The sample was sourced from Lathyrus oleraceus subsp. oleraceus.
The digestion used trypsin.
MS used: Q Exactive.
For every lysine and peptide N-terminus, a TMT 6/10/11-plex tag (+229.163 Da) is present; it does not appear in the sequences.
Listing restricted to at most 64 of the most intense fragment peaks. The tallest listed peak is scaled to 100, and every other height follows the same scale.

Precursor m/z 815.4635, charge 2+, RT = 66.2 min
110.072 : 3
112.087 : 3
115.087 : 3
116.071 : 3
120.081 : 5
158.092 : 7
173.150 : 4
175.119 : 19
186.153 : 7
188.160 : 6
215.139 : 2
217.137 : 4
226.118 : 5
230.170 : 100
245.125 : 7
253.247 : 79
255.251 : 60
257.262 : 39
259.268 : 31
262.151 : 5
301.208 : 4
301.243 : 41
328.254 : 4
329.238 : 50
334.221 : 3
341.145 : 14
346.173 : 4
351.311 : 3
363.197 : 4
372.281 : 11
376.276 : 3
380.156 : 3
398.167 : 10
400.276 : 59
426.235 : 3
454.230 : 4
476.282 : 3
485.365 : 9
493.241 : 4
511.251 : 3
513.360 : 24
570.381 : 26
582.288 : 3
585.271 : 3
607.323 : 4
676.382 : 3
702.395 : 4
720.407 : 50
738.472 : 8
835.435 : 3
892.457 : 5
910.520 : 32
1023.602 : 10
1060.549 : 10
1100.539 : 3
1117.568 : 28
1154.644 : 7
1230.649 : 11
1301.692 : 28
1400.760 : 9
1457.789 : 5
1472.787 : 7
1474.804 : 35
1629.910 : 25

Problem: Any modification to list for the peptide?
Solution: No modifications to list.

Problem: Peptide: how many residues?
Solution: 14 residues in total.

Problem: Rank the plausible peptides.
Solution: VALGPAGDLMLTSR
Confidence: 99%

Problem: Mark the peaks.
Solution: 175.119 y1 +R, 262.151 y2 +S, 363.197 y3 +T, 476.282 y4 +L, 607.323 y5 +M, 720.407 y6 +L, 835.435 y7 +D, 892.457 y8 +G, 1060.549 y10 +PA, 1117.568 y11 +G, 1230.649 y12 +L, 1301.692 y13 +A, 329.238 b1 +V, 400.276 b2 +A, 513.360 b3 +L, 570.381 b4 +G, 738.472 b6 +PA, 910.520 b8 +GD, 1023.602 b9 +L, 1154.644 b10 +M, 158.092 y1-17, 245.125 y2-17, 346.173 y3-17, 702.395 y6-18, 1100.539 y11-17, 301.243 a1, 372.281 a2, 485.365 a3, 1629.910 precursor, 215.139 internal-LT, 226.118 internal-GPA, 341.145 internal-PAGD, 454.230 internal-PAGDL, 585.271 internal-PAGDLM, 112.087 imm. R-17, 230.170 tag ion

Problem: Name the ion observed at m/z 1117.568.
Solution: The ion observed at m/z 1117.568 is y11. It represents the last 11 residues (GPAGDLMLTSR), charge 1+.

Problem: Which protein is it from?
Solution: glucose-6-phosphate 1-epimerase (KIW84_014049, A0A9D5GYM1, Pisum sativum), residues 145 to 158.

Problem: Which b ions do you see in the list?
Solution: b1, b2, b3, b4, b6, b8, b9 and b10.